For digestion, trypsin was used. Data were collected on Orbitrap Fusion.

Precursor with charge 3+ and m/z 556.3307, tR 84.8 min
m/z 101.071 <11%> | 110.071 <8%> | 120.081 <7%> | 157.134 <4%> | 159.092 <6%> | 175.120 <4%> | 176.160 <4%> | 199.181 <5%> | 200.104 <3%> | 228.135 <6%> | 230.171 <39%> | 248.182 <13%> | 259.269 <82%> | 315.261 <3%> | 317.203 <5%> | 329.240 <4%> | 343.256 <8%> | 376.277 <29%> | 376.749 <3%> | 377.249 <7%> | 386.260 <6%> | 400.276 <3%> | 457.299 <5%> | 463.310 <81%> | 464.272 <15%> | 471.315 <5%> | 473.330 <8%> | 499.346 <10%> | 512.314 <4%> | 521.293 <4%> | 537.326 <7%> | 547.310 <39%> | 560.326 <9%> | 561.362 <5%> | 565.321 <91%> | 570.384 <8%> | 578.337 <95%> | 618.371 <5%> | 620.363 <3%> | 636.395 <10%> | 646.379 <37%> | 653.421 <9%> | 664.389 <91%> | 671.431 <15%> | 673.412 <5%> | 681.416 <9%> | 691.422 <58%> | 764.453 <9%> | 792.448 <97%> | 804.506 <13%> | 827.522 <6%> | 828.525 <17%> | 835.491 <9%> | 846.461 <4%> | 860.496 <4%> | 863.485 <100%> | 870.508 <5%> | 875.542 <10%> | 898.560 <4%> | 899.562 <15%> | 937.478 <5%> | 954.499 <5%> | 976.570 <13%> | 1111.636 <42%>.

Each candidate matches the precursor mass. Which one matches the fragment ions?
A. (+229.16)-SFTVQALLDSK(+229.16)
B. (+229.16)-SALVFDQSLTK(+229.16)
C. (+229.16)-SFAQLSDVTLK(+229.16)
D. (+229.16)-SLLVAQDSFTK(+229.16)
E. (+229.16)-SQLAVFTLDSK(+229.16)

Answer: A ((+229.16)-SFTVQALLDSK(+229.16)).

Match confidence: confident
Fragment ions: immonium Q at 101.071, immonium F at 120.081, internal QA at 200.104, internal VQ at 228.135, tag ion at 230.171, b1 at 317.203, y1 at 376.277, y2 at 463.310, b2 at 464.272, a3 at 537.326, b3-H2O at 547.310, y3-H2O at 560.326, b3 at 565.321, y3 at 578.337, a4 at 636.395, b4-H2O at 646.379, b4 at 664.389, y4-H2O at 673.412, y4 at 691.422, a5 at 764.453, b5 at 792.448, y5 at 804.506, a6 at 835.491, b6-NH3 at 846.461, b6 at 863.485, y6 at 875.542, b7 at 976.570